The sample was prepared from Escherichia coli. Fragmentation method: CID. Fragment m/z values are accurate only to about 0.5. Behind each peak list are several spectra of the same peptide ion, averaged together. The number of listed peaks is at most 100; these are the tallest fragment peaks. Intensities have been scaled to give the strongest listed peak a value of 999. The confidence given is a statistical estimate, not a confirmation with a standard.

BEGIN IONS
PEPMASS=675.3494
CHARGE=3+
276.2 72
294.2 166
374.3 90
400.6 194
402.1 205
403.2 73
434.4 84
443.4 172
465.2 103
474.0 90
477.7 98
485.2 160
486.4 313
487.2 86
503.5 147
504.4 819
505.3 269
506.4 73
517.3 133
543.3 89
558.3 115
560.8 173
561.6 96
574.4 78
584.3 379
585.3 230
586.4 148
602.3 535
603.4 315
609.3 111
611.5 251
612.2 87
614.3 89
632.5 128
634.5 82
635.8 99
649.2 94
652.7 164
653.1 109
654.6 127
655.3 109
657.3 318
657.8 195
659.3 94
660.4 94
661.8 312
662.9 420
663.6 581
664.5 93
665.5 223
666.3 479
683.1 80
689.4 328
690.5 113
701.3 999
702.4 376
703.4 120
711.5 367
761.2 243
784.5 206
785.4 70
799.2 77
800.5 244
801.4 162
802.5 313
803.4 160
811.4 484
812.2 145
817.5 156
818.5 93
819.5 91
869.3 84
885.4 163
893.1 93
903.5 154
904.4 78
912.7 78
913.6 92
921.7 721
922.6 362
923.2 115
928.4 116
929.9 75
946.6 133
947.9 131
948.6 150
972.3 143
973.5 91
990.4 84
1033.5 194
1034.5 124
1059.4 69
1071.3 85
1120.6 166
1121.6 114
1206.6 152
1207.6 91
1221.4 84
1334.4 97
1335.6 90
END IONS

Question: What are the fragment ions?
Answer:
ion	m/z
y2 +FK	294.2
y4 +PL	504.4
y5 +K	632.5
y6 +G	689.4
y7 +Q	817.5
y8 +E	946.6
y8^2	474.0
y9 +S	1033.5
y9^2	517.3
y10 +S	1120.6
y10^2	560.8
y11^2 +T	611.5
y12^2 +T	661.8
y13^2 +V	711.5
y15^2 +TV	811.4
y16^2 +Y	893.1
y17^2 +G	921.7
y2-H2O	276.2
y4-H2O	486.4
y17-H2O^2	912.7
y14^2 or b15^2	761.2
y7-NH3 or b16-H2O^2	800.5
y4-H2O 13C	487.2
y4 13C	505.3
y6 13C	690.5
y7 13C	818.5
y9 13C	1034.5
y10 13C	1121.6

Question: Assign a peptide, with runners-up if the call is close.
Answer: Q[Gln->pyro-Glu]AGYTVVTTSSEQGKPLFK (confidence 0.99)

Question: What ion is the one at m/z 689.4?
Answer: The ion y6 accounts for m/z 689.4: the last 6 residues (GKPLFK), charge 1+.

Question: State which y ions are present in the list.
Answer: y2, y4, y5, y6, y7, y8, y9, y10, y11, y12, y13, y15, y16 and y17.